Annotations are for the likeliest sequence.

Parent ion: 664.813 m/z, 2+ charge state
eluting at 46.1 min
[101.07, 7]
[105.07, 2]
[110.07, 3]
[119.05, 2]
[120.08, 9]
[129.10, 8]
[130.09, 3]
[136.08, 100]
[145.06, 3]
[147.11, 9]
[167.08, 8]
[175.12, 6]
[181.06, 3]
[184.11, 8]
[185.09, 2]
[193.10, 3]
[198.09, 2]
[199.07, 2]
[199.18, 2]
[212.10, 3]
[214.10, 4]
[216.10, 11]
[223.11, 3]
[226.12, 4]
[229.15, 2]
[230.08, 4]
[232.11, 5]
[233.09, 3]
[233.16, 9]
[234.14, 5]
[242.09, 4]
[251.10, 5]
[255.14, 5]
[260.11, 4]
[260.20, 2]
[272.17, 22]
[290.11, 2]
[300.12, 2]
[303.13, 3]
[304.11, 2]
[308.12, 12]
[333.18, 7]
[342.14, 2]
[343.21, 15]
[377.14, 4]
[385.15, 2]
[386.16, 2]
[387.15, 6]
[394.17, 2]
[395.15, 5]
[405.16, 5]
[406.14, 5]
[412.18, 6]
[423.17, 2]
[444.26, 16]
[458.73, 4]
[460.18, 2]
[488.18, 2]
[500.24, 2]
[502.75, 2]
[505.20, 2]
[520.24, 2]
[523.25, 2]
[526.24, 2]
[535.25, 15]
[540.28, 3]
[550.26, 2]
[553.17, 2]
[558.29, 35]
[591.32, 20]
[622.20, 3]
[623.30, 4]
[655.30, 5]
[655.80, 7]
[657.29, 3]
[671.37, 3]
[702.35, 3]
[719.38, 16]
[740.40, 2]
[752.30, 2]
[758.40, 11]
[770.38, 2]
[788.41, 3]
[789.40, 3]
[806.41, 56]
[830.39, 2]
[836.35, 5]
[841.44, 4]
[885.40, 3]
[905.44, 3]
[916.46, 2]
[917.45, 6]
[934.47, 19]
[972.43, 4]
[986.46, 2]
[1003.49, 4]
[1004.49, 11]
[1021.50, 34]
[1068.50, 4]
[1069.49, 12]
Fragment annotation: imm Q 101.07 | imm F 120.08 | imm Y 136.08 | b2 145.06 | y1 175.12 | int SQ-H2O 198.09 | int SQ 216.10 | int YS-CO 223.11 | int YS-H2O 233.09 | int YS 251.10 | y2-NH3 255.14 | y2 272.17 | b3-H2O 290.11 | b3 308.12 | y3 343.21 | b4-H2O 377.14 | b4 395.15 | y4 444.26 | y8-H2O++ 458.73 | b5-H2O 505.20 | y5 591.32 | y6-NH3 702.35 | y6 719.38 | y7-H2O 788.41 | y7 806.41 | y8-H2O 916.46 | y8-NH3 917.45 | y8 934.47 | y9-H2O 1003.49 | y9 1021.50
Best match: SGYSQSQFTAPR - 0.99
Calculated monoisotopic mass: 1327.6157 Da
Share of listed intensity explained: 56%
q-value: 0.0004
From protein: Caprin-1 (Caprin1, Q60865)
Stretches of unproven order: S1-G2

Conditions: Biological source: Mus musculus. Proteolytic enzyme: trypsin. Tandem mass spectra were obtained on Q Exactive Plus by means of HCD fragmentation.